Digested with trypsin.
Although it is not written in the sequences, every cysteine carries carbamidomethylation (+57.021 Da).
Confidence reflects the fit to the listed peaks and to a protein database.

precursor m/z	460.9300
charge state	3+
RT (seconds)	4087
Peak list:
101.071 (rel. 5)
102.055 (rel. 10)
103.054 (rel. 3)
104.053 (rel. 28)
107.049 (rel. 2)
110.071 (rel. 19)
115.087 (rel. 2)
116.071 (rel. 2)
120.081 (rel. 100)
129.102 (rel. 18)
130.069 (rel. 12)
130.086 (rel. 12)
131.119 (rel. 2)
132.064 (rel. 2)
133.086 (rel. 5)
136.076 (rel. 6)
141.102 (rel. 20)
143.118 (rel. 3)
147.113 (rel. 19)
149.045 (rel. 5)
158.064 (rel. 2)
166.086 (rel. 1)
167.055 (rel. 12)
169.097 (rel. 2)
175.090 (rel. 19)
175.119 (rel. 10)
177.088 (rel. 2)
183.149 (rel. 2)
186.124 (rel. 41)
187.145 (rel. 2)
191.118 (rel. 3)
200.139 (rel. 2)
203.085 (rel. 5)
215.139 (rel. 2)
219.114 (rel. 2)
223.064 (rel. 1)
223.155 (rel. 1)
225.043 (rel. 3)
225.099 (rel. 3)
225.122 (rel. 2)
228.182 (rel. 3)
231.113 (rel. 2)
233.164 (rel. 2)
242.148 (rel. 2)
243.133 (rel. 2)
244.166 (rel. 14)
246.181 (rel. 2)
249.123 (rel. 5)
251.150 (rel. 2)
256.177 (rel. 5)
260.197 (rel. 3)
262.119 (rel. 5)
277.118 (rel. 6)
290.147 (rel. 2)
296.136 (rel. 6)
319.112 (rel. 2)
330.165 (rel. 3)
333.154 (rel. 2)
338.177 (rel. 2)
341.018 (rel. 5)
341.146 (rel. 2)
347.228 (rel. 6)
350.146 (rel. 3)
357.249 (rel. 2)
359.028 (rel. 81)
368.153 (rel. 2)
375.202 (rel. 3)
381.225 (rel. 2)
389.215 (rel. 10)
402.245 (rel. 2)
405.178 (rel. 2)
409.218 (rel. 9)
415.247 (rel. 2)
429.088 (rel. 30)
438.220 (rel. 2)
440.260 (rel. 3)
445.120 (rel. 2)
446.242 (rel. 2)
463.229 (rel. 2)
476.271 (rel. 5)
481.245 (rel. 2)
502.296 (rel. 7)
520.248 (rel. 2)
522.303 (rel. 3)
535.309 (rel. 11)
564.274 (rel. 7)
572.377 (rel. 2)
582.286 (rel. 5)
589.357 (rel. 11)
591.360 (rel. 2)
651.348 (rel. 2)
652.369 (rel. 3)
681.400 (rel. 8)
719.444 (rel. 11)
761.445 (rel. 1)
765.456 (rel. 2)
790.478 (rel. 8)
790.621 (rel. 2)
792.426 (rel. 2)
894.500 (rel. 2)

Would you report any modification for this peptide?
No modification to report.

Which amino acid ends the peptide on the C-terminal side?
K, lysine.

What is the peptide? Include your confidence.
ETHITPLLESLK (prob. 99%)

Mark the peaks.
imm(H) = 110.071 | y1 = 147.113 | y1-H2O = 129.102 | y1-NH3 = 130.086 | y5 = 589.357 | a1 = 102.055 | b5-H2O = 564.274 | y3 = 347.228 | y4 = 476.271 | b5 = 582.286 | y2 = 260.197 | b3-H2O = 350.146 | b3 = 368.153 | b7 = 792.426 | b4 = 481.245 | b4-H2O = 463.229

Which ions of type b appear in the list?
b3, b4, b5 and b7.

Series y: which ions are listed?
y1, y2, y3, y4 and y5.

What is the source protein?
Glycosyltransferase family 25 protein (EGV97_08190, A0A7Z6UZB8, Helicobacter pylori), residues 20 to 31; the same sequence is also encoded elsewhere (other genes: 35).